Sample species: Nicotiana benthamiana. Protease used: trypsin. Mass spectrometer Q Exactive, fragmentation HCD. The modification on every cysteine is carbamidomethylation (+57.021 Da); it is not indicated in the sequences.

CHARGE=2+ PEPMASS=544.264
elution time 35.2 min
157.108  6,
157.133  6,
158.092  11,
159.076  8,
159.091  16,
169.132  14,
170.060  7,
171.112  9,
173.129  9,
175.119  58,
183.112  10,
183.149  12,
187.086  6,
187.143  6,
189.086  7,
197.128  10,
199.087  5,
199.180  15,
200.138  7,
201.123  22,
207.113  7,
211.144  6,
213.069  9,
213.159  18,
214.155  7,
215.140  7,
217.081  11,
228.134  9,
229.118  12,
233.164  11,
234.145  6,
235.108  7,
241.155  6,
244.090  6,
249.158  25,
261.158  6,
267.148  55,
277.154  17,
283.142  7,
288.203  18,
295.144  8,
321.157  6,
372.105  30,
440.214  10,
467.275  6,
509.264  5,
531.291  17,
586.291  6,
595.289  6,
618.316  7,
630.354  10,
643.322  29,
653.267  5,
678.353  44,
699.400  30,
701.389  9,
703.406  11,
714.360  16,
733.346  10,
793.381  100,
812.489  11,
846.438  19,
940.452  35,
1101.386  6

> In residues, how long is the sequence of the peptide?
Residues: 8.

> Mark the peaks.
175.119 y1, 288.203 y2, 531.291 y4, 678.353 y5, 793.381 y6, 940.452 y7, 295.144 b2, 157.108 y1-H2O, 158.092 y1-NH3, 653.267 b5-H2O, 267.148 a2

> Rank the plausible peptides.
#1 FFDFNEIR (secure, 99%)

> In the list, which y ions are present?
y1, y2, y4, y5, y6 and y7.